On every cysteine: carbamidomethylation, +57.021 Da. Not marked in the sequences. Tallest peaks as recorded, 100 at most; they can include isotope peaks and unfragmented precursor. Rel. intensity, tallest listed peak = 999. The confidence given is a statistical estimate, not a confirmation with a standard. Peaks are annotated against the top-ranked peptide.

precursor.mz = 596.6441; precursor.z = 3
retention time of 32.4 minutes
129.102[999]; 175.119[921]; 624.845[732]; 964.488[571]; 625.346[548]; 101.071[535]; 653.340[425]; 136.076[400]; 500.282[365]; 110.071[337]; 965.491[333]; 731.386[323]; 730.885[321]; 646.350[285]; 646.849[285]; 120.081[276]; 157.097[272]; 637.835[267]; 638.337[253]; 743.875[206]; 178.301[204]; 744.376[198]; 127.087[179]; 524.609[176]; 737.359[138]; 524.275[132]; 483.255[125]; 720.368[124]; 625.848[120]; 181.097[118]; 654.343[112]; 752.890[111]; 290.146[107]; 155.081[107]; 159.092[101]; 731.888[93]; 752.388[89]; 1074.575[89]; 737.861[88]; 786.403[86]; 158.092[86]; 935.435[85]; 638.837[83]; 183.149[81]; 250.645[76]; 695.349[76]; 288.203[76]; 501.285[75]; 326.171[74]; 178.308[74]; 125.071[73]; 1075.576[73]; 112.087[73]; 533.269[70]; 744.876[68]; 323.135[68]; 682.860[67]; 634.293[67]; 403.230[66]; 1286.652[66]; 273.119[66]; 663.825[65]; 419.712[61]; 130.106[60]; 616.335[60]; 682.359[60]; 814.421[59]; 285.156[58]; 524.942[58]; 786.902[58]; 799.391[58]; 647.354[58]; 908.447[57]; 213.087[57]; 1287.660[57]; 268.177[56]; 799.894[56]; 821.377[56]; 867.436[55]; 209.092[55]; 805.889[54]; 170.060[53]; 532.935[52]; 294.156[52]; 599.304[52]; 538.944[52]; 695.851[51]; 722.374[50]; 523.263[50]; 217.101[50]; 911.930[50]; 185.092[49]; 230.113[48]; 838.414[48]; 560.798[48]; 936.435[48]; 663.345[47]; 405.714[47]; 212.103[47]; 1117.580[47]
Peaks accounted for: 101.071 (Q immonium), 112.087 (R-NH3 immonium), 120.081 (F immonium), 129.102 (a2), 130.106 (a2 13C), 136.076 (Y immonium), 157.097 (b2), 158.092 (y1-NH3), 175.119 (y1), 185.092 (internal PD-CO), 213.087 (internal PD), 250.645 (y4^2+), 273.119 (y2-NH3), 285.156 (b3), 290.146 (y2), 326.171 (internal PLD), 403.230 (y3), 483.255 (y4-NH3), 500.282 (y4), 501.285 (y4 13C), 560.798 (y9^2+), 637.835 (y10-NH3^2+), 638.337 (y10-NH3^2+ 13C), 638.837 (y10-NH3^2+ 13C2), 646.350 (y10^2+), 646.849 (y10^2+ 13C), 647.354 (y10^2+ 13C2), 663.345 (y5), 695.349 (y11-NH3^2+), 695.851 (y11-NH3^2+ 13C), 720.368 (y6), 743.875 (y12-NH3^2+), 744.376 (y12-NH3^2+ 13C), 744.876 (y12-NH3^2+ 13C2), 752.388 (y12^2+), 752.890 (y12^2+ 13C), 867.436 (y7), 964.488 (y8), 965.491 (y8 13C)
Potential peptides:
1. GVQPDK(carb)RPFGYPLDR: 75%
2. something else: 25%
Observed mass: 1786.910 Da

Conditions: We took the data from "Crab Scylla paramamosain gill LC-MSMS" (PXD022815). The sample was obtained from Scylla paramamosain. Label-free proteomics of mud crab gills to study responses to low (5 ppt) and high (33 ppt) salinity compared with 25 ppt control, after 6 hours and 10 days of exposure. Three individuals per group were sampled. Proteins were digested with trypsin. Measured on Orbitrap Fusion Lumos (HCD).